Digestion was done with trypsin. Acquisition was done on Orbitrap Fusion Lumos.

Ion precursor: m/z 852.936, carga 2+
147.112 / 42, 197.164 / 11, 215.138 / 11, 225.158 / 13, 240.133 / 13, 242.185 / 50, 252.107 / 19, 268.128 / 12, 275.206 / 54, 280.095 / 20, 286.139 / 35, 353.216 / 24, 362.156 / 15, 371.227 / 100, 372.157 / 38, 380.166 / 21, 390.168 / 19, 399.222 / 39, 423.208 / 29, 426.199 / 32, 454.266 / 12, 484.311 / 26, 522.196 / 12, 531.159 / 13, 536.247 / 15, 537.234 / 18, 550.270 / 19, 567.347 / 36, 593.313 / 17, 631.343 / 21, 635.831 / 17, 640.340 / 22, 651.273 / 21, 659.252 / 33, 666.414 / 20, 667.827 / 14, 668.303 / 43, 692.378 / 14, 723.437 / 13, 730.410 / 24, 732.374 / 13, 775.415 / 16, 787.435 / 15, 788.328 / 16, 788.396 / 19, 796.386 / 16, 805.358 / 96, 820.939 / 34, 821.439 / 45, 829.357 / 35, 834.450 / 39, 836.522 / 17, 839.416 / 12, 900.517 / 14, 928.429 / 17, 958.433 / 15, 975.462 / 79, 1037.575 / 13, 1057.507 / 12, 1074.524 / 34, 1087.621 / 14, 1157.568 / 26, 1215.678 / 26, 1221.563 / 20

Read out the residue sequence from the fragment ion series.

Precursor: m/z 852.936; charge: 2+; neutral mass: 1703.857 Da.

Stepping through the y ions from the C-terminus, beginning from water plus a proton (19.018):
y1 147.112: +128.094 = K
y2 275.206: +128.094 = K
y3 426.199: +150.993 = C(+47.98)
y5 668.303: +242.104 = perhaps N + Q (order unknown)
y6 805.358: +137.055 = H
y8 975.462: +170.104 = perhaps A + V, or G + L/I (order unknown)
y9 1074.524: +99.062 = V
y10 1221.563: +147.039 = M(+15.99)
Gap from the last y ion to MH+: 483.30 = residues left unassigned

Reading the b ions from the N-terminus, with a proton (1.007) as the start:
b2 242.185: +241.178 = perhaps K + L/I (order unknown)
b3 371.227: +129.042 = E
b4 484.311: +113.084 = L/I
b5 631.343: +147.032 = M(+15.99)
b6 730.410: +99.067 = V
b7 787.435: +57.025 = G
b8 900.517: +113.082 = L/I
b9 1037.575: +137.058 = H

That gives [241.178 Da]ELM(ox)VGLH[242.104 Da]C(triox)KK; these steps do not settle the rest. L = Leu or Ile.

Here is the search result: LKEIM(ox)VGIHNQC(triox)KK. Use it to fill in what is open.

Gap 241.178 -> LK (241.179)
Gap 242.104 -> NQ (242.102)
The whole peptide comes to 1703.870 Da, against 1703.857 measured.

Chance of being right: 0.90
Assigned peaks:
371.23	b3
805.36	y6
975.46	y8
275.21	y2
242.19	b2
821.44	precursor-CH4SO++ 13C
668.30	y5
147.11	y1
372.16	internal EIM(ox)-H2O
567.35	b5-CH4SO
820.94	precursor-CH4SO++
1074.52	y9
426.20	y3
1215.68	b11-CH4SO
484.31	b4
1157.57	y10-CH4SO
353.22	b3-H2O
730.41	b6
640.34	b11++
380.17	internal HNQ
631.34	b5
651.27	y5-NH3
280.10	internal C(triox)K
666.41	b6-CH4SO
1221.56	y10
252.11	internal HN
390.17	internal EIM(ox)
537.23	y4-NH3
836.52	b8-CH4SO
635.83	y11-CH4SO++
788.33	y6-NH3
958.43	y8-NH3
787.44	b7
536.25	y4-H2O
667.83	y11++
1087.62	b10-CH4SO
900.52	b8
531.16	internal HNQC(triox)
723.44	b7-CH4SO
1037.58	b9
225.16	b2-NH3
522.20	internal NQC(triox)K
1057.51	y9-NH3